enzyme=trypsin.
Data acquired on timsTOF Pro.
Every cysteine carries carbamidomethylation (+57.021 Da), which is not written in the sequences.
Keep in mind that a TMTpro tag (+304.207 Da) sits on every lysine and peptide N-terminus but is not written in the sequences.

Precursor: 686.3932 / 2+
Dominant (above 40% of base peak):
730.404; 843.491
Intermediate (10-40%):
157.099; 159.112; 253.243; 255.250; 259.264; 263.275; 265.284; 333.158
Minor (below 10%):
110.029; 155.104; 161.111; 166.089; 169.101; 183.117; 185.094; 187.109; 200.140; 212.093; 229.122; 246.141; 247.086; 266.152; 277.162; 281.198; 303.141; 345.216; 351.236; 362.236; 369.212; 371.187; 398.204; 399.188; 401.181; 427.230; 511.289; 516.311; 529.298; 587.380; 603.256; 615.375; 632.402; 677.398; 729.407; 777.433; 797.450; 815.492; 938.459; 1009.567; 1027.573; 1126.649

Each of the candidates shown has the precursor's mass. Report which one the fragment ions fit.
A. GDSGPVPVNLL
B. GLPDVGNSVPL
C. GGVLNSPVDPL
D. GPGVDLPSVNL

Final answer: D, GPGVDLPSVNL.

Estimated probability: 0.99
Fragment assignments:
- y2+, 246.141
- y3+, 345.216
- y5+, 529.298
- b1+, 362.236
- b3+, 516.311
- b4+, 615.375
- b5+, 730.404
- b6+, 843.491
- b8+, 1027.573
- b9+, 1126.649
- y2-NH3+, 229.122
- y5-H2O+, 511.289
- b8-H2O+, 1009.567
- a4+, 587.380
- a6+, 815.492
- internal GV, 157.099
- internal SV-CO, 159.112
- internal PS, 185.094
- internal SV, 187.109
- internal PSVN, 398.204